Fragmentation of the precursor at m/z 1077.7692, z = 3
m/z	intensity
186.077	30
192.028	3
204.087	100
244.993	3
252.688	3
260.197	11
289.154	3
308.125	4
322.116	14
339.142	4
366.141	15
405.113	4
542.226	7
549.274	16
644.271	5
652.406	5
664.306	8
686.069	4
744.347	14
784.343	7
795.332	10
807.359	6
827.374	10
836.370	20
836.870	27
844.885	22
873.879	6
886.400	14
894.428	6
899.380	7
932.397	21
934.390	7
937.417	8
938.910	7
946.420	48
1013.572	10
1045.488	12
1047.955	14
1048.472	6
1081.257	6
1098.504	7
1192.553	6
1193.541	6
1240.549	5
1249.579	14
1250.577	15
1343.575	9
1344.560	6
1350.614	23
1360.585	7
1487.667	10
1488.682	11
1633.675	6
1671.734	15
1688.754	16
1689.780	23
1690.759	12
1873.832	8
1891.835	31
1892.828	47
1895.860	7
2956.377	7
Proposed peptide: SN[Glycan:HexNAc2Hex7]HTGFLHMDC[Carbamidomethyl]EIK at M+2
Probability: 90%
Chemical formula: C129H205N23O68S2; Share of listed intensity explained: 64%; Bonds covered: 10 of 13; Protein match: Inactive rhomboid protein 2 (RHBDF2, Q6PJF5); Neutral mass: 3230.286 Da (M+2 peak); Order taken from the database: S1-N2, C11-E12, I13-K14
Fragment assignments: y2 = 260.197; y4 = 549.274; y5 = 664.306; y6 = 795.332; y7 = 932.397; y8 = 1045.488; y9 = 1192.553; y10 = 1249.579; y11 = 1350.614; y12 = 1487.667; y12(2+) = 744.347; b3 = 339.142; b6 = 644.271; b8 = 894.428; b3-NH3 = 322.116; HexNAc-H2O = 186.077; HexNAc = 204.087; HexHexNAc = 366.141; Y0(2+) = 844.885; Y1(2+) = 946.420; Y2(2+) = 1047.955; Y0 = 1688.754; Y1 = 1891.835; y10 13C = 1250.577; y12 13C = 1488.682; Y1 13C = 1892.828

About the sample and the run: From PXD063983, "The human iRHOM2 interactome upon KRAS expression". Origin (species): Homo sapiens. Experimental condition: material: cells (anti-HA immunoprecipitate); genotype: HA-iRhom2 wild type; treatment: GFP control; medium: DMEM high glucose with 10% FBS; extract: anti-HA pull-down, on-bead tryptic digest. The enzyme used for digestion was trypsin. MS/MS on Q Exactive, fragmentation by HCD.